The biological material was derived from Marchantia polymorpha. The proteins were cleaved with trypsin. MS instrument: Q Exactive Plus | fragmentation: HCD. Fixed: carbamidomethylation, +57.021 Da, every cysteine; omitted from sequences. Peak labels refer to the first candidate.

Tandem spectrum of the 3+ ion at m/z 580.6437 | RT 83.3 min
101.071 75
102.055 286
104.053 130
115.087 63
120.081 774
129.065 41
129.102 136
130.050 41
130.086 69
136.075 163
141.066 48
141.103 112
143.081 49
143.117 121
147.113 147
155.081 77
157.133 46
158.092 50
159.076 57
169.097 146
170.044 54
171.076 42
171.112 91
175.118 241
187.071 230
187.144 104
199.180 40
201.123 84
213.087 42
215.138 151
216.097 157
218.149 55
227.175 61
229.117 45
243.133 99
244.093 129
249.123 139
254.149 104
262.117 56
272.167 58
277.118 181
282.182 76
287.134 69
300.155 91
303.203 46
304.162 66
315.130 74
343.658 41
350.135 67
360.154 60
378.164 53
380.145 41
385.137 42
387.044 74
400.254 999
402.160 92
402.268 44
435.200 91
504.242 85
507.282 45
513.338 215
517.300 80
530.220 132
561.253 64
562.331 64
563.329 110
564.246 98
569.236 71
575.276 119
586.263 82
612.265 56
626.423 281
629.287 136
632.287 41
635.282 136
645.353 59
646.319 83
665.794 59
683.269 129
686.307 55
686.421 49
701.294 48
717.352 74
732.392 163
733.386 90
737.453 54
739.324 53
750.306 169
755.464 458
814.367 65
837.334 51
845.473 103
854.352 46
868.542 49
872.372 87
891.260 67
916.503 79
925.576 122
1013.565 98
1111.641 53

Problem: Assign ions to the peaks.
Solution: 147.11 is y1; 303.20 is y3; 400.25 is y4; 513.34 is y5; 626.42 is y6; 755.46 is y7; 868.54 is y8; 925.58 is y9; 1111.64 is y11; 216.10 is b2; 287.13 is b3; 402.16 is b4; 530.22 is b5; 629.29 is b6; 686.31 is b7; 872.37 is b9; 129.10 is y1-H2O; 130.09 is y1-NH3; 737.45 is y7-H2O; 385.14 is b4-NH3; 612.27 is b6-NH3; 244.09 is int(GEG); 254.15 is int(PGV); 300.16 is int(EGL); 315.13 is int(ADQ); 101.07 is Q immonium; 102.06 is E immonium

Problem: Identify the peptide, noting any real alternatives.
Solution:
1. TNADQVGEGLELLPGVK (confidence 0.99)

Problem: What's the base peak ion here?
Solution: m/z 400.254 is due to y4, that is, the last 4 residues (PGVK), charge 1+.